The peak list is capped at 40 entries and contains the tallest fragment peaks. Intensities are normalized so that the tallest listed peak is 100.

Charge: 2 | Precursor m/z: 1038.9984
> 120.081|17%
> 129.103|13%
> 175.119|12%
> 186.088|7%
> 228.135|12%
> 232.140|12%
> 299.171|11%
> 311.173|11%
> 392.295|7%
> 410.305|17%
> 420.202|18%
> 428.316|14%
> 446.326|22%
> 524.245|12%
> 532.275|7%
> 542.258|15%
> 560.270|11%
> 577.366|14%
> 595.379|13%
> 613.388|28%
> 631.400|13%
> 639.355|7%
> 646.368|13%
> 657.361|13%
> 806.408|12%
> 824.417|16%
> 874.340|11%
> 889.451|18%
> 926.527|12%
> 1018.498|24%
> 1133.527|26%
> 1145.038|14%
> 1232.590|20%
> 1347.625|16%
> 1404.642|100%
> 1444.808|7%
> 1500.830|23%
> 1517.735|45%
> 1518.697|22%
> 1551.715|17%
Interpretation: SSAGSGLIGDVDEGADLLGMGR
Probability: 99%
Modifications: none
Calculated monoisotopic mass: 2075.9793 Da
Error: +1.4 ppm
Intensity explained: 48%
Bonds covered: 11 of 21
Source protein: C-Jun-amino-terminal kinase-interacting protein 4 (SPAG9, O60271)
Position in protein: 387-408
Species: Homo sapiens
Neutral mass: 2075.982 Da
Annotated peaks: 175.119 = y1, 232.140 = y2, 420.202 = y4, 646.368 = y6, 889.451 = y9, 1018.498 = y10, 1133.527 = y11, 1232.590 = y12, 1347.625 = y13, 1404.642 = y14, 1517.735 = y15, 560.270 = b7, 542.258 = b7-H2O, 532.275 = a7

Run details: Taxon: Homo sapiens. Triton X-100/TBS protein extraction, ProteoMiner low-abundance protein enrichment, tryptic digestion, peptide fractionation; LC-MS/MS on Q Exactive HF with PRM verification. Sample conditions: material: liver tissue; method: LC-MS/MS, Q Exactive HF. Fragmentation was done with HCD.